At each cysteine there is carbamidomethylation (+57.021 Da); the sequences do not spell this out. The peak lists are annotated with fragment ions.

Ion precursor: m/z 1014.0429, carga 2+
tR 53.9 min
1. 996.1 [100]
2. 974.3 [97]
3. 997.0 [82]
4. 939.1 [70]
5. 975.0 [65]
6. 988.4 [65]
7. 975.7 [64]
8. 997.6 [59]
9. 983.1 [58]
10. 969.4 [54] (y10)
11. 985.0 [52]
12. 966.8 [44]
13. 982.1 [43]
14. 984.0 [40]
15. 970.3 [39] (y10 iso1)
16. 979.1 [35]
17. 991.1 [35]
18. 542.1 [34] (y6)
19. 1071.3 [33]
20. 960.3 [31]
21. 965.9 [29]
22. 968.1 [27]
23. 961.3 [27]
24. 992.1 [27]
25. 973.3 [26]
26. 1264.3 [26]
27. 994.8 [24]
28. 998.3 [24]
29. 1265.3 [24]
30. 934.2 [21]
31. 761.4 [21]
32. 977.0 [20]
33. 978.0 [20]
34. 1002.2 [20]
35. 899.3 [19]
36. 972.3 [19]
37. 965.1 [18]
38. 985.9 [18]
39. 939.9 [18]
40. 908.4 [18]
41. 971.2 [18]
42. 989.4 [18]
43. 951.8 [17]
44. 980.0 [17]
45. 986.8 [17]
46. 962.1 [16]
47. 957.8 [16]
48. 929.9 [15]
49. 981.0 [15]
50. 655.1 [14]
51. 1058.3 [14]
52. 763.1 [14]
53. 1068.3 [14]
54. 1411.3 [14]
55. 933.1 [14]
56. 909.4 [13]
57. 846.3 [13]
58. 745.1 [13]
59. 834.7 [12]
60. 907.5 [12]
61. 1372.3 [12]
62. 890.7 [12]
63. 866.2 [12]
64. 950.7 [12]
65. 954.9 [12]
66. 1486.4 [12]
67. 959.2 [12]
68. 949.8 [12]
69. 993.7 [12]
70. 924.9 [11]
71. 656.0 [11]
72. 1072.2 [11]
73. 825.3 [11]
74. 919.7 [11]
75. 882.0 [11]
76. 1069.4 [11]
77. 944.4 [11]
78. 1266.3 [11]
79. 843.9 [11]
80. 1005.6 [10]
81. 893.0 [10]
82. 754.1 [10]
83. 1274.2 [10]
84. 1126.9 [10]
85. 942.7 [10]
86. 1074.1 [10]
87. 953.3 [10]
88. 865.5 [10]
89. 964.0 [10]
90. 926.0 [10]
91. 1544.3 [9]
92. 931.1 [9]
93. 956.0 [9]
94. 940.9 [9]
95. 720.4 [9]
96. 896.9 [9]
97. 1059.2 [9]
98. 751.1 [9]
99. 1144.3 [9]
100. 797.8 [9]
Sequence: VIQQM(ox)M(ox)PVVSQVLGGGPVR [high, 90%]
Chemical formula: C87H151N25O26S2
Precursor mass error: +0.4 ppm
Intensity explained: 6%
Cleavages seen: 2 of 18
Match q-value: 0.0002
Neutral mass: 2026.071 Da
Order not fixed by the main ion series: V1-V9, S10-L13, G14-R19

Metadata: Peptides were produced with trypsin as the protease. MS/MS fragmentation: CID. Fragment tolerance: 0.5 m/z.